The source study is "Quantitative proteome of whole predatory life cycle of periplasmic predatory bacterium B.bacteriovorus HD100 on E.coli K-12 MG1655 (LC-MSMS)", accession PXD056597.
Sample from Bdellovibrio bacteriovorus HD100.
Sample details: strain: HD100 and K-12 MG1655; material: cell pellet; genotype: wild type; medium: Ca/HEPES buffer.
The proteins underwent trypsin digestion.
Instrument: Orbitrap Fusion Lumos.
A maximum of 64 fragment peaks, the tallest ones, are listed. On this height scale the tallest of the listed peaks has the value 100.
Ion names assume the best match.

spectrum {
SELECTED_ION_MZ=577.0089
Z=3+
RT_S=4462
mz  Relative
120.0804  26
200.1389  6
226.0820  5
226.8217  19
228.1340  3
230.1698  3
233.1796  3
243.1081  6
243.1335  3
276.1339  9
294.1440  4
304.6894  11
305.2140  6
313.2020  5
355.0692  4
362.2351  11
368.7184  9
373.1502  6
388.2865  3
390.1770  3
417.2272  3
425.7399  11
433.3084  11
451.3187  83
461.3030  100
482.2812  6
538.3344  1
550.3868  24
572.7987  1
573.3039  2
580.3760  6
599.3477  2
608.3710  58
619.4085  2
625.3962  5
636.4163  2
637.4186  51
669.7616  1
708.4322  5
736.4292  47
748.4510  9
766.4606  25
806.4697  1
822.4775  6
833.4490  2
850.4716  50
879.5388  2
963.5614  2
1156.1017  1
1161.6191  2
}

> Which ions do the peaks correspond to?
451.3187 = y(1)+, 550.3868 = y(2)+, 637.4186 = y(3)+, 766.4606 = y(4)+, 879.5388 = y(5)+, 362.2351 = b(1)+, 461.3030 = b(2)+, 608.3710 = b(3)+, 736.4292 = b(4)+, 850.4716 = b(5)+, 963.5614 = b(6)+, 619.4085 = y(3)-H2O+, 748.4510 = y(4)-H2O+, 833.4490 = b(5)-NH3+, 1161.6191 = b(8)-H2O+, 433.3084 = a(2)+, 580.3760 = a(3)+, 708.4322 = a(4)+, 822.4775 = a(5)+, 200.1389 = int. NL-CO, 228.1340 = int. NL, 243.1081 = int. QN, 243.1335 = int. LE, 276.1339 = int. FQ, 390.1770 = int. FQN, 120.0804 = imm(F), 305.2140 = cleaved tag

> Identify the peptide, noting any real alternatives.
(tmtpro)-GVFQNLESVK(tmtpro) (confident)